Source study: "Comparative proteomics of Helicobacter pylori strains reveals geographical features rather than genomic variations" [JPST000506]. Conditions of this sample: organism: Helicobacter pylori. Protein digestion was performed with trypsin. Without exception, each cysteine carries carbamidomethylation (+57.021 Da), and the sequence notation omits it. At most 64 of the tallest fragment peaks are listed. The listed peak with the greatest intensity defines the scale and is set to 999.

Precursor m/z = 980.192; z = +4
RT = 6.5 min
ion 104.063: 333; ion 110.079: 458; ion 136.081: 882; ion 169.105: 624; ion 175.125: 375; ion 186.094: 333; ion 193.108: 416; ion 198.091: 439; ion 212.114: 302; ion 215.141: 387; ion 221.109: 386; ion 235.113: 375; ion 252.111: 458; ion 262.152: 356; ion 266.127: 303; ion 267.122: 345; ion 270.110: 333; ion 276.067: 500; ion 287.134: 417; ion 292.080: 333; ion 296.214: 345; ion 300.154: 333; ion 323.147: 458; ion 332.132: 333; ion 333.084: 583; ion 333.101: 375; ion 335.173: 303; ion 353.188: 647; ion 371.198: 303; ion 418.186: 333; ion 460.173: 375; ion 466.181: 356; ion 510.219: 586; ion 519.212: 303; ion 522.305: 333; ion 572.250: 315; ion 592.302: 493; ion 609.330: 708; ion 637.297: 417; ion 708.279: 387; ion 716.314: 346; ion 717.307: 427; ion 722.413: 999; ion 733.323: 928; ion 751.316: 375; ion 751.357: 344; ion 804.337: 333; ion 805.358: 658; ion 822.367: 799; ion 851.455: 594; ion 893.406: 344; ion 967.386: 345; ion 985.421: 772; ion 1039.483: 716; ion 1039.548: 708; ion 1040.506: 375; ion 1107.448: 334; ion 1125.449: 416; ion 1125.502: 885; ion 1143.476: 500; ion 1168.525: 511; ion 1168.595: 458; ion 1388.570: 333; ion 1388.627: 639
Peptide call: ELQEHNAYASVASGVPAMCDGITQGYEGMELSLFSR
Reliability: good
Modified residues: only the fixed ones; Elemental formula: C167H257N45O58S3; Explained intensity: 41%; Cleavages seen: 12 of 35; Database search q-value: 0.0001; Neutral mass: 3916.739 Da; Residues whose order the peaks leave open: E1-Q3, E4-H5, A9-S10, V11-Q24, G25-M29, L33-F34, S35-R36
Peaks accounted for: [(722.41, "y6"), (733.32, "b6-18"), (1125.50, "b10-18"), (822.37, "b7"), (985.42, "b8"), (609.33, "y5"), (805.36, "b7-17"), (353.19, "b3-18"), (1388.63, "y12"), (851.46, "y7"), (333.08, "internal CDG"), (1143.48, "b10"), (592.30, "y5-17"), (287.13, "internal TQG"), (637.30, "b5"), (215.14, "a2"), (751.32, "b6"), (262.15, "y2"), (522.31, "y4"), (572.25, "b10^2+"), (371.20, "b3")]